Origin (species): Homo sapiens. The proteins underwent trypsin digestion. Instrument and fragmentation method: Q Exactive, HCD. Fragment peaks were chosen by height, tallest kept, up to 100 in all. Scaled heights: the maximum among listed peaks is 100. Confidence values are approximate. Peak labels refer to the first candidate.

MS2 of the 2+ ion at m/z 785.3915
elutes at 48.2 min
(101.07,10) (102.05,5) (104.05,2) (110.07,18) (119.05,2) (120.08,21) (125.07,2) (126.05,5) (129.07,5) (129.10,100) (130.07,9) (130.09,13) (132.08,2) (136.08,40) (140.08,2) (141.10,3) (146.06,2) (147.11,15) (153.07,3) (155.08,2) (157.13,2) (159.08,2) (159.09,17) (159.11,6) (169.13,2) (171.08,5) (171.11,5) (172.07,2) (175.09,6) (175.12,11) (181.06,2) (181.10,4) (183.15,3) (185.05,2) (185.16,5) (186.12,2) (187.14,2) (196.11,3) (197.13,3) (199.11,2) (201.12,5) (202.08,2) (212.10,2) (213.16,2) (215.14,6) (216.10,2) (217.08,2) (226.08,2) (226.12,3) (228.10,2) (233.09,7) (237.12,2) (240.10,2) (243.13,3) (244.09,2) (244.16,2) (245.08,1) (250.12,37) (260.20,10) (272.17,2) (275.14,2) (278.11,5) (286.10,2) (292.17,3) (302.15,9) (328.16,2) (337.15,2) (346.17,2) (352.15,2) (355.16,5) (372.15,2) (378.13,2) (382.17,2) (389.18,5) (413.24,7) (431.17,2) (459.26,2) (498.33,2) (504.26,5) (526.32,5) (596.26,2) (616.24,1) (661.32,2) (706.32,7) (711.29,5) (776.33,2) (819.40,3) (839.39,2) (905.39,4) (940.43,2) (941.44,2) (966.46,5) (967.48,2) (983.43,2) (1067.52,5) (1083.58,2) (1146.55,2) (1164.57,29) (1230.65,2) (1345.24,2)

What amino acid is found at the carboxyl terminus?
Lysine, K.

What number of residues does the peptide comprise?
13 amino acid residues.

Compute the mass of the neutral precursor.
First m/z − 1.00728, then × 2: 1568.768 Da.

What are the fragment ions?
y1 +K at 147.11 | y2 +L at 260.20 | y4 +DE at 504.26 | y6 +SD at 706.32 | y7 +L at 819.40 | y8 +F at 966.46 | y9 +T at 1067.52 | y10 +P at 1164.57 | b2 +NY at 278.11 | y1-H2O at 129.10 | y1-NH3 at 130.09 | y10-H2O at 1146.55 | b3-NH3 at 389.18 | a2 at 250.12 | internal PTF-H2O at 328.16 | internal PTF at 346.17 | internal LSDD at 431.17 | internal PTFL at 459.26 | imm(E) at 102.05 | imm(F) at 120.08 | imm(Y) at 136.08

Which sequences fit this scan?
NYKPTFLSDDELK [near certain]

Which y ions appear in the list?
y1, y2, y4, y6, y7, y8, y9 and y10.

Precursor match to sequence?
The expected m/z is 785.3934, making the error -2.4 ppm.

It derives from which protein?
Basic helix-loop-helix ARNT-like protein 1 (BMAL1, O00327), residues 136 to 148.